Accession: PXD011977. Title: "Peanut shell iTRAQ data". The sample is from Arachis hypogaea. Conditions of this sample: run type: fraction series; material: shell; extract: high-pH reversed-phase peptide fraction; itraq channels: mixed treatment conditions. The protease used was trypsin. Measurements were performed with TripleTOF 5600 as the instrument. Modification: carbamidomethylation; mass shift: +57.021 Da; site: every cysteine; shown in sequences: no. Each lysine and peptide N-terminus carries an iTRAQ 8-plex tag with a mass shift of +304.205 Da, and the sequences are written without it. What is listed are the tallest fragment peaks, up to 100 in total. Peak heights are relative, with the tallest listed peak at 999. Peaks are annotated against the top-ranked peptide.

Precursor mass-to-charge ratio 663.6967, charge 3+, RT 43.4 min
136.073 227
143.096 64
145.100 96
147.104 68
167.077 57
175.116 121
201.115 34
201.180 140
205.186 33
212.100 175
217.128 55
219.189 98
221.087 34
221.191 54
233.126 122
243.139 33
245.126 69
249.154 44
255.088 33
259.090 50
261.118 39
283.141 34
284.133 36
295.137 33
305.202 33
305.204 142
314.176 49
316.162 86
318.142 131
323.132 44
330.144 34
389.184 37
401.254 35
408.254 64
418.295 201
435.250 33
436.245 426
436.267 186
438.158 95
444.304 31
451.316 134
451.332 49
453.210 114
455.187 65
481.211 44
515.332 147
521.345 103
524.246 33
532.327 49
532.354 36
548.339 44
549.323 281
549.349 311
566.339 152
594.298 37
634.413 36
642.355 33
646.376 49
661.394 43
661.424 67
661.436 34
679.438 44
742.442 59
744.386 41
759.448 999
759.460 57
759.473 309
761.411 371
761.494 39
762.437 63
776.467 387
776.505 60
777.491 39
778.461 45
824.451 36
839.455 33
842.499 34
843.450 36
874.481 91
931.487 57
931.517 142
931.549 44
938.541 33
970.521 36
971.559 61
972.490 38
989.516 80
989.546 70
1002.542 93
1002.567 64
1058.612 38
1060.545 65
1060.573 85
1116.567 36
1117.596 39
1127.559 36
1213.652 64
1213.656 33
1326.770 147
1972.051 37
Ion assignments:
175.116: y(1)
283.141: int(PNA)
314.176: y(3)-NH3
408.254: a(1)
436.245: b(1)
455.187: int(PNAGD)
515.332: y(5)
521.345: a(2)
759.448: y(7)
776.467: b(4)
874.481: y(8)
931.487: y(9)
970.521: b(6)-NH3
1002.542: y(10)
1058.612: b(7)
1116.567: y(11)
1213.652: y(12)
Hits:
1. MLINPNAGDPFALGVR [0.99]
Molecular formula: C82[13C]7H145N24[15N]O24S | Theoretical neutral mass: 1988.0820 Da | Intensity explained: 30% | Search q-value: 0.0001 | Neutral mass: 1988.068 Da | Order not fixed by the main ion series: L2-N4, P10-F11, A12-V15